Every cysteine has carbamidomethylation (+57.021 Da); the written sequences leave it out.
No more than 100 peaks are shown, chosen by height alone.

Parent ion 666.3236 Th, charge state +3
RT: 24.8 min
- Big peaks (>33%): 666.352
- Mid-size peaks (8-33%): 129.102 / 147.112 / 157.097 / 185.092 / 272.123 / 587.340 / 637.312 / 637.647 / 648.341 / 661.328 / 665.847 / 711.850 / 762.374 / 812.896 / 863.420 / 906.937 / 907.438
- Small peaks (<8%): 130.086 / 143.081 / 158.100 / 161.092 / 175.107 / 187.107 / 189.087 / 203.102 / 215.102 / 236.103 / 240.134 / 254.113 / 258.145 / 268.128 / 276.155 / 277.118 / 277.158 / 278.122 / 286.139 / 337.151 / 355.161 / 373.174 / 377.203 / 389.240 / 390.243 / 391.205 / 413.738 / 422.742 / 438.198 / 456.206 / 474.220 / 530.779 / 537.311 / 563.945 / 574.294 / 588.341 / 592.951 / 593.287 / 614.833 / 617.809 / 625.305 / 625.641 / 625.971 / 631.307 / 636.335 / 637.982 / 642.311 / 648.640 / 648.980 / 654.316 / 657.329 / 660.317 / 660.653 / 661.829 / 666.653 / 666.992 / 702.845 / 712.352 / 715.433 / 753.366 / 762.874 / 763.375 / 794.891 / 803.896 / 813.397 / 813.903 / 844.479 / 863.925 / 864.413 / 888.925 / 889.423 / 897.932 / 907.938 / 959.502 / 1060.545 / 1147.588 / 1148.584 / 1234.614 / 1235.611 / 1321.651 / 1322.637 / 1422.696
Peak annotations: 129.102 (y1-18), 130.086 (y1-17), 147.112 (y1), 157.097 (a2), 158.100 (a2+i), 161.092 (ST-28 internal), 175.107 (TT-28 internal), 185.092 (b2), 189.087 (ST internal), 203.102 (TT internal), 254.113 (b3-18), 258.145 (y2-18), 268.128 (PST-18 internal), 272.123 (b3), 276.155 (y2), 277.158 (y2+i), 286.139 (PST internal), 355.161 (b4-18), 373.174 (b4), 377.203 (y3), 413.738 (y7-18(2+)), 422.742 (y7(2+)), 456.206 (b5-18), 474.220 (b5), 530.779 (y9(2+)), 574.294 (y10(2+)), 587.340 (y5), 588.341 (y5+i), 617.809 (y11(2+)), 637.312 (y18(3+)), 637.647 (y18(3+)+i), 637.982 (y18(3+)+2i), 660.317 (prec-18(3+)), 660.653 (prec-18(3+)+i), 661.328 (y12(2+)), 661.829 (y12(2+)+i), 702.845 (y13-18(2+)), 711.850 (y13(2+)), 712.352 (y13(2+)+i), 715.433 (y6), 753.366 (y14-18(2+)), 762.374 (y14(2+)), 762.874 (y14(2+)+i), 763.375 (y14(2+)+2i), 803.896 (y15-18(2+)), 812.896 (y15(2+)), 813.397 (y15(2+)+i), 813.903 (y15(2+)+2i), 844.479 (y7), 863.420 (y16(2+)), 863.925 (y16(2+)+i), 897.932 (y17-18(2+)), 906.937 (y17(2+)), 907.438 (y17(2+)+i), 907.938 (y17(2+)+2i), 959.502 (y8), 1060.545 (y9), 1147.588 (y10), 1148.584 (y10+i), 1234.614 (y11), 1235.611 (y11+i), 1321.651 (y12), 1422.696 (y13)
Rank 1: SPSTTTTSSSTDEKPITEK - confident, 99%
Theoretical neutral mass: 1995.9484 Da; Mass error: +0.3 ppm; Matched intensity: 66%; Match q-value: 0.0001; Observed mass: 1995.949 Da; Order not fixed by the main ion series: P15-I16

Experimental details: The sample was obtained from Marchantia polymorpha. Sample details: run type: fraction series; material: thallus with rhizoids; pooled conditions: Tak-1, Tak-2, Mpfer-1, Mpmri-1; extract: strong cation exchange fractionation; fraction: SCX fraction 5. Proteins were digested with trypsin. MS2 spectra: HCD, acquired on Q Exactive Plus.